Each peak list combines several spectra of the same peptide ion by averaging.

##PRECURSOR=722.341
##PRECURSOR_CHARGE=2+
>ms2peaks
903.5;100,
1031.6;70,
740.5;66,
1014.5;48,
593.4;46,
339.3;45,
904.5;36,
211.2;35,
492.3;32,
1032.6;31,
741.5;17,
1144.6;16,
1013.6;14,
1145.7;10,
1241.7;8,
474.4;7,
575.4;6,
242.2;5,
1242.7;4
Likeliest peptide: DSPLQYFTSGGGSK
Estimated probability: 99%
Close rivals: none
Modified residues: none
Molecular formula: C63H94N16O23
Calculated mass: 1442.6678 Da
Explained intensity: 86%
Residues whose order the peaks leave open: D1-S2, S9-K14
Assignments:
492.3	y6
593.4	y7
740.5	y8
903.5	y9
1031.6	y10
1144.6	y11
1241.7	y12
474.4	y6-18
575.4	y7-18
1013.6	y10-18
1014.5	y10-17
741.5	y8 isotope
904.5	y9 isotope
1032.6	y10 isotope
1145.7	y11 isotope
1242.7	y12 isotope

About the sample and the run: The sample was prepared from Zea mays. Fragmentation mode: HCD. Fragment masses are of low resolution, good to about 0.5 m/z.